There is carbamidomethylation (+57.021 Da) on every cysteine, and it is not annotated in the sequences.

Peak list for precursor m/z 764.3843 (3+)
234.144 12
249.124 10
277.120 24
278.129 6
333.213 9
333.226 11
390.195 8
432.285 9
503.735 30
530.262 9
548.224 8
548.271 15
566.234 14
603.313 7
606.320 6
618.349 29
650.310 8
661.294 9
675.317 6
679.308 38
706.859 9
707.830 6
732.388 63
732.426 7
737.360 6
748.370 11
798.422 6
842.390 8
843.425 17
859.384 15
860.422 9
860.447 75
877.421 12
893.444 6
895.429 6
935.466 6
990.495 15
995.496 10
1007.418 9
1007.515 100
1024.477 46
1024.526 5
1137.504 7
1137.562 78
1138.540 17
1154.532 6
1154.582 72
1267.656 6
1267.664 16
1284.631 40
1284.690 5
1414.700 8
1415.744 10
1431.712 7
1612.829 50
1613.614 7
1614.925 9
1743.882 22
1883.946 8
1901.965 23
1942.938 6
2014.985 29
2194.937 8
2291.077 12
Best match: FEISAMPTFLFFQNGEVVSK
Confidence: very high, 99%
Precursor error: -1.4 ppm | Intensity explained: 71% | Order taken from the database: F1-E2, S4-A5, P7-T8, G15-E16, S19-K20
Labelled peaks:
234.144  y2
249.124  a2
277.120  b2
333.213  y3
390.195  b3
432.285  y4
530.262  b5-H2O
548.271  b5
618.349  y6
661.294  b6-H2O
679.308  b6
732.388  y7
798.422  y14-NH3++
843.425  y8-NH3
860.447  y8
877.421  b8
990.495  y9-NH3
1007.515  y9
1024.477  b9
1137.562  b10
1154.582  y10
1267.664  y11
1284.631  b11
1431.712  b12
1612.829  y14
1743.882  y15
1883.946  y17-H2O
1901.965  y17

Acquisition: Enzyme used for proteolysis: trypsin. Run on autoflex, fragmented with CID.